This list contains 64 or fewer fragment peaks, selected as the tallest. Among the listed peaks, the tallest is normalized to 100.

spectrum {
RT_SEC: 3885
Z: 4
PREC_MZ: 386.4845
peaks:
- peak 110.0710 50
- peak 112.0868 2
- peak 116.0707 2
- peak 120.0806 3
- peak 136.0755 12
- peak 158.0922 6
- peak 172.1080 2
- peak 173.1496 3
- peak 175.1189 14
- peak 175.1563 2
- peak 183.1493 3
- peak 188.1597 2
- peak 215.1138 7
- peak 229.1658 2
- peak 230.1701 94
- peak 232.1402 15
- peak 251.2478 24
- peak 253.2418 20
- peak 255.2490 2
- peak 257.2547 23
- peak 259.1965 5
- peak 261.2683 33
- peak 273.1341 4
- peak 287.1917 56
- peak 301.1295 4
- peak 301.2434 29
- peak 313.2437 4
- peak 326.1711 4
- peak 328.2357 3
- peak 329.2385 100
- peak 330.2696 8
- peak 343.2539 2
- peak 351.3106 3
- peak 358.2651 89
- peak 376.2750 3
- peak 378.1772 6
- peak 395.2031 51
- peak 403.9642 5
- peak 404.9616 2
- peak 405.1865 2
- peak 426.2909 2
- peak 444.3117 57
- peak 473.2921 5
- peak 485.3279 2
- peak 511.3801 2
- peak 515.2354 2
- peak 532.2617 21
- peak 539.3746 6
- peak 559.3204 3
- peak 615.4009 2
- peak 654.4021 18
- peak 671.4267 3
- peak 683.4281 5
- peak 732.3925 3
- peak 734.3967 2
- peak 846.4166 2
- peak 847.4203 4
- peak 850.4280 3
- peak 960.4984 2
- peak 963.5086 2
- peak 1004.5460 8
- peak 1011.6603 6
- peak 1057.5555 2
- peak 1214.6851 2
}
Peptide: (+229.16)-VPLDK(+229.16)HYGR
Probability correct: 0.99
Modifications: a TMT 6/10/11-plex tag on the N-terminus and a TMT 6/10/11-plex tag on K5
Theoretical neutral mass: 1541.9084 Da
Explained intensity: 55%
Cleavages seen: 8 of 8
Species: Mytilus galloprovincialis
Peak labels:
y1: 175.1189
y2: 232.1402
y3: 395.2031
y4: 532.2617
y6: 1004.5460
y7^2: 559.3204
y8: 1214.6851
b1: 329.2385
b2: 426.2909
b3: 539.3746
b4: 654.4021
b5: 1011.6603
y1-17: 158.0922
y2-17: 215.1138
y3-17: 378.1772
y4-17: 515.2354
a1: 301.2434
a3: 511.3801
internal-HY-28: 273.1341
internal-HY: 301.1295
internal-PLD: 326.1711
internal-DK(+229.16): 473.2921
internal-PLDK(+229.16): 683.4281
H immonium: 110.0710
R-17 immonium: 112.0868
Y immonium: 136.0755
tag ion: 230.1701

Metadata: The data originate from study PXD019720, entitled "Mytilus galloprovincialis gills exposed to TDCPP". Organism of origin: Mytilus galloprovincialis. Experimental condition: run type: fraction series; material: gills; mixed conditions: control, solvent control (acetone) and TDCPP 10 µg/L at 7 and 28 days; extract: high pH reversed-phase peptide fraction; fraction: fraction 6. Cleavage enzyme: trypsin. Tandem mass spectra were obtained on LTQ Orbitrap Elite.